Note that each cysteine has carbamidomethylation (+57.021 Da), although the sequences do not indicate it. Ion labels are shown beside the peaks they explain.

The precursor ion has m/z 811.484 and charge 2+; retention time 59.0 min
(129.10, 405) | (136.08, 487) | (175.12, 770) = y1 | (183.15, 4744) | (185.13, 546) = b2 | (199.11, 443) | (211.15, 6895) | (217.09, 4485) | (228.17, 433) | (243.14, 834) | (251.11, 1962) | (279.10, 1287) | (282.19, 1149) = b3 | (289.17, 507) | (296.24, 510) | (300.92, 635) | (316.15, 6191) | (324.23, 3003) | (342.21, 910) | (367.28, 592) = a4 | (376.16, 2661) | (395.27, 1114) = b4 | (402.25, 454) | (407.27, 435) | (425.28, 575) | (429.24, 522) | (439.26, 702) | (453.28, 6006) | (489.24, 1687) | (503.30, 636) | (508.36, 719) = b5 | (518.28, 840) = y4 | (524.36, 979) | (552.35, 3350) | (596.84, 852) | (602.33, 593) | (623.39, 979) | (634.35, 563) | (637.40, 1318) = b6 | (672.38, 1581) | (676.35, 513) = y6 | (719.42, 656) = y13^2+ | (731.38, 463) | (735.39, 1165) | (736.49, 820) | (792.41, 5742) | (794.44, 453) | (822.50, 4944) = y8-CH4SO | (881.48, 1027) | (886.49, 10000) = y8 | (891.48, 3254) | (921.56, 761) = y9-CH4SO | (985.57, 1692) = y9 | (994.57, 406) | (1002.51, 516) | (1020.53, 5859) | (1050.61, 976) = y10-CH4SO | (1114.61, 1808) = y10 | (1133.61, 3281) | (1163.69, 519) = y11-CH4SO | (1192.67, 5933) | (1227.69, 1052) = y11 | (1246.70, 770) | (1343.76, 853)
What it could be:
  IAPLLEVPLGTPVM[+15.9949]R | 99%
Formula: C74H128N18O20S | Intensity explained: 26% | Species: Brochothrix thermosphacta | Precursor neutral mass: 1620.953 Da

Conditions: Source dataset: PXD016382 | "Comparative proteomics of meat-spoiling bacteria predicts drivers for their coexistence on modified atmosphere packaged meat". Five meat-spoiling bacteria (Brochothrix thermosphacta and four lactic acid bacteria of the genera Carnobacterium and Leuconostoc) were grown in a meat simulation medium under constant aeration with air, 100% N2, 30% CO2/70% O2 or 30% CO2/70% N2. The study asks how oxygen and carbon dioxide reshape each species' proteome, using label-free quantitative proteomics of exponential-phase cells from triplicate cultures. Recorded for this sample: material: bacterial cells; medium: meat simulation medium; time: exponential growth phase. Proteolysis was carried out with trypsin. Instrument: Q Exactive HF-X (fragmentation by HCD).